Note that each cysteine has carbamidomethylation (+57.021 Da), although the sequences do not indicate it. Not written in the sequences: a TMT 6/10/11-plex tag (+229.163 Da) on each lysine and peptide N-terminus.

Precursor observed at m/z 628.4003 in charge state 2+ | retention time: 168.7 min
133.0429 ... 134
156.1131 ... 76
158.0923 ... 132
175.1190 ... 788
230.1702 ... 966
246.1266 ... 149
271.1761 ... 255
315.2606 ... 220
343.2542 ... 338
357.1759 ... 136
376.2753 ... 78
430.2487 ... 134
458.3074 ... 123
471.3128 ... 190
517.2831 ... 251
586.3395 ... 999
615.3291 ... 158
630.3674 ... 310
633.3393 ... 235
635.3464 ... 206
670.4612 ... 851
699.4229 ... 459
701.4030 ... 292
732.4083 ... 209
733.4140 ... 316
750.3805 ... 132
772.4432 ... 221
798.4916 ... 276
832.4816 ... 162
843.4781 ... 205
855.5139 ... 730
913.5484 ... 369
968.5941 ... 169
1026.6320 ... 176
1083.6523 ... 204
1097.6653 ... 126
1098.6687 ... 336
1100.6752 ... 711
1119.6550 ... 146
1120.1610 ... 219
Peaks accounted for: y1 = 175.1190, y4 = 458.3074, y6 = 670.4612, y8 = 913.5484, b1 = 343.2542, b2 = 471.3128, b3 = 586.3395, b4 = 699.4229, b5 = 798.4916, b6 = 855.5139, b7 = 968.5941, y1-17 = 158.0923, y2-17 = 271.1761, a1 = 315.2606, internal-QDI = 357.1759, intact tag = 230.1702
Peptide matches: {"IQDIVGILR": "99%"}
Modified residues: only the fixed ones; Molecular formula: C54[13C]4H103N14[15N]O15; Explained intensity: 57%; Species: Homo sapiens; Residues the ladder does not order: none

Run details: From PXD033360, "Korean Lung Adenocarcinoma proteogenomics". The biological source of the sample is Homo sapiens. The sample: material: lung tissue; clinical group: never-smoker lung adenocarcinoma without EGFR or ALK alteration; extract: tryptic peptides, high-pH reversed-phase fraction, global proteome; fraction: 22. Protease used: trypsin. Which instrument and fragmentation? Q Exactive and HCD.